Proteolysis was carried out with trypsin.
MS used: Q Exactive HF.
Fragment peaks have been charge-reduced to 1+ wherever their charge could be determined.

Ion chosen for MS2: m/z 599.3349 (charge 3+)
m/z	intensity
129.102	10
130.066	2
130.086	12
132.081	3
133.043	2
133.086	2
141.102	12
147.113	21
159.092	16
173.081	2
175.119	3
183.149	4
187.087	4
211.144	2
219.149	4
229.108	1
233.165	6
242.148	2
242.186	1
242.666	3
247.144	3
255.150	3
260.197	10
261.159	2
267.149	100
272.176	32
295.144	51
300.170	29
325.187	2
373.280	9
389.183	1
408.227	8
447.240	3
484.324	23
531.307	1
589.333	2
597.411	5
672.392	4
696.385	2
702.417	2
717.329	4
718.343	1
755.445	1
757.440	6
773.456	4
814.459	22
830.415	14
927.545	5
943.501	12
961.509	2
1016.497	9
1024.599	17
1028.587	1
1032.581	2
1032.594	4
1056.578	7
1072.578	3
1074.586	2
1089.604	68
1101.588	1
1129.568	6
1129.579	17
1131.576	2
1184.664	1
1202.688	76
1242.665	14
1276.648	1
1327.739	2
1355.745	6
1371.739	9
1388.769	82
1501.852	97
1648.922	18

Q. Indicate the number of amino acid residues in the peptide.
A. Its length is 15 residues.

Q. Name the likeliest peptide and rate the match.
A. FFLWIGGFRPSDLLK
Match confidence: near certain, 99%
Other possibilities: none in contention

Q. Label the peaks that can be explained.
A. 129.102 -> y1-H2O, 130.086 -> y1-NH3, 147.113 -> y1, 159.092 -> W immonium, 233.165 -> int FL-CO, 242.186 -> y2-H2O, 260.197 -> y2, 261.159 -> int FL, 267.149 -> a2, 272.176 -> int LW-CO, 295.144 -> b2, 300.170 -> int LW, 373.280 -> y3, 408.227 -> b3, 447.240 -> int FLW, 672.392 -> y6, 1032.581 -> y9, 1072.578 -> y10-NH3, 1089.604 -> y10, 1202.688 -> y11, 1371.739 -> y12-NH3, 1388.769 -> y12, 1501.852 -> y13, 1648.922 -> y14

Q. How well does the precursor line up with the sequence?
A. By calculation the m/z is 599.3346, which means an error of +0.4 ppm.